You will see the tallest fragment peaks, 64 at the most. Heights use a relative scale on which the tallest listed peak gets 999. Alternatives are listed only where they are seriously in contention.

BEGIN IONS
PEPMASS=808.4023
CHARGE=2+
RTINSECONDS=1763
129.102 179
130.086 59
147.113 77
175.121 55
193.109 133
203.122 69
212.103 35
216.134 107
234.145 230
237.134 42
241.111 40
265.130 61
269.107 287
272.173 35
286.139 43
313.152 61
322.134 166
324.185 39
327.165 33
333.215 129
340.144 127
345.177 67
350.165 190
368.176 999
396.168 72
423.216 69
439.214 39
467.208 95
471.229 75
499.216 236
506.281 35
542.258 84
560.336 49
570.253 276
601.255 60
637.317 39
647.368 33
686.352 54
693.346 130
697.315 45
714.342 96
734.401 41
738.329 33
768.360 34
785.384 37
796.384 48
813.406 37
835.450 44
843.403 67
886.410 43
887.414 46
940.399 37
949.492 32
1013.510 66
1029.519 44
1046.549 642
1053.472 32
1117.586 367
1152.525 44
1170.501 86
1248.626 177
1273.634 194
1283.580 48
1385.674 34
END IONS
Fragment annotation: 368.18 is b3, 1046.55 is y10, 1117.59 is y11, 269.11 is int HM, 570.25 is b5, 499.22 is b4, 234.15 is y2, 350.17 is b3-H2O, 129.10 is y1-H2O, 1248.63 is y12, 693.35 is y13(2+), 333.22 is y3, 340.14 is int HMA, 216.13 is y2-H2O, 1170.50 is b11, 542.26 is a5, 147.11 is y1, 203.12 is a2, 313.15 is int PNT, 601.26 is int PNTSSN, 130.09 is y1-NH3, 560.34 is y5, 1283.58 is b12, 1029.52 is y10-NH3, 835.45 is y8, 237.13 is int VH, 734.40 is y7, 241.11 is int HM-CO, 439.21 is int VHMA, 212.10 is int PN, 1385.67 is y13, 647.37 is y6, 949.49 is y9
First choice: MVHMAPNTSSNIVSK [0.99]
Formula: C67H114N20O22S2
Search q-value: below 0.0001
Protein's organism: Streptomyces peucetius

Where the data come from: The sample was sourced from Streptomyces peucetius subsp. caesius. The protein sample was treated with trypsin for digestion. The mass spectrometer used was Q Exactive HF, with HCD as the fragmentation method.